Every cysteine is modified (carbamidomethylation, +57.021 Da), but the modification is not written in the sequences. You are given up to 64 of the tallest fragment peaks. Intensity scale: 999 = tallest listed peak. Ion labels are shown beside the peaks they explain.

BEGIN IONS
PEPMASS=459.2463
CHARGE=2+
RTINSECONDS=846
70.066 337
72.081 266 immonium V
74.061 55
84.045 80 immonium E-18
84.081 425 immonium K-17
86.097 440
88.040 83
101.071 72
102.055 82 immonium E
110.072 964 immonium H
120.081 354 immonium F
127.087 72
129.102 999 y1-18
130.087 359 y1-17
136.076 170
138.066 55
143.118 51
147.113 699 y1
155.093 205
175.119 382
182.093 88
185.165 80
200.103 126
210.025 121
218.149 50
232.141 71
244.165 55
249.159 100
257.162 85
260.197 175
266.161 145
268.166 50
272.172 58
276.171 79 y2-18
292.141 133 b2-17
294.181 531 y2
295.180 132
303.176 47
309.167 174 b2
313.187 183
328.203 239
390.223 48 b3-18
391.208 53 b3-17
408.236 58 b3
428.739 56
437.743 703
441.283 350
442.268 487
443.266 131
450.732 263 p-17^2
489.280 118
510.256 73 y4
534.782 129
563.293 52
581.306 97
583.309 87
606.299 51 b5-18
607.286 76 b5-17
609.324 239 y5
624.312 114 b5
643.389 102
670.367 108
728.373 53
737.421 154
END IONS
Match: HK(carb)VSEFK (tentative, 50%) or (carb)-HKVSEFK (doubtful, 35%)
The doubt is over which residue is modified.
Source protein: Splicing factor 3A subunit 1 (SF3A1, Q15459)
Position in protein: 96-102
Species: Homo sapiens
Measured neutral mass: 916.478 Da

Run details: Sampled organism(s): Homo sapiens. The sample: treatment: bait: biotinylated LINC00955 RNA probe. Protease for the digest: trypsin. Instrument = Q Exactive HF; fragmentation = HCD.